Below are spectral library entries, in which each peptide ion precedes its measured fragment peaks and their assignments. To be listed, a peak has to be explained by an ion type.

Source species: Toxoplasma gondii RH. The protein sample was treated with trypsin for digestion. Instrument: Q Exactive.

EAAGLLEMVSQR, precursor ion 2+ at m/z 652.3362
102.055 36 a1
143.118 40 int. GL-CO
171.113 38 int. GL
173.092 178 a2
175.119 167 y1
183.076 109 b2-H2O
200.103 39 int. AAG
201.087 230 b2
215.139 25 int. LE-CO
242.150 106 int. AGL
243.133 64 int. LE
254.113 187 b3-H2O
272.124 43 b3
284.197 25 int. GLL
303.177 51 y2
311.134 352 b4-H2O
313.186 53 int. AAGL
329.145 93 b4
373.182 44 y3-NH3
374.172 29 int. LEM
390.209 314 y3
414.234 138 a5
424.218 232 b5-H2O
442.229 92 b5
489.277 210 y4
537.302 64 b6-H2O
620.317 470 y5
666.351 32 b7-H2O
731.351 61 y6-H2O
749.359 882 y6
862.443 999 y7
975.526 143 y8
1032.548 352 y9
1103.585 204 y10
Probability correct: 99%

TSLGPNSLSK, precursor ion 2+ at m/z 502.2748
129.102 229 y1-H2O
130.086 44 y1-NH3
147.113 197 y1
161.092 374 a2
171.076 105 b2-H2O
189.087 356 b2
234.144 87 y2
284.160 210 b3-H2O
323.181 90 y6²⁺
341.185 55 b4-H2O
351.693 49 y7²⁺
408.232 52 y8²⁺
645.355 335 y6
702.377 999 y7
815.460 462 y8
902.491 96 y9
Probability correct: 99%

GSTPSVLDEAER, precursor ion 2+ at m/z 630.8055
145.060 22 b2
157.097 71 int. PS-CO
167.081 68 int. PS-H2O
171.113 44 int. TP-CO
175.119 141 y1
181.097 32 int. TP-H2O
185.092 172 int. PS
199.108 57 int. TP
228.098 274 b3-H2O
266.150 124 int. PSV-H2O
284.160 117 int. PSV
304.162 31 y2
325.152 18 b4-H2O
375.199 89 y3
397.244 29 int. PSVL
450.724 23 y8-H2O²⁺
499.251 36 y9-H2O²⁺
504.241 209 y4
508.256 999 y9²⁺
511.250 20 b6-H2O
512.273 38 int. PSVLD
549.775 739 y10-H2O²⁺
558.780 118 y10²⁺
619.268 387 y5
732.351 645 y6
831.419 340 y7
918.451 380 y8
997.490 24 y9-H2O
1015.504 670 y9
Probability correct: 99%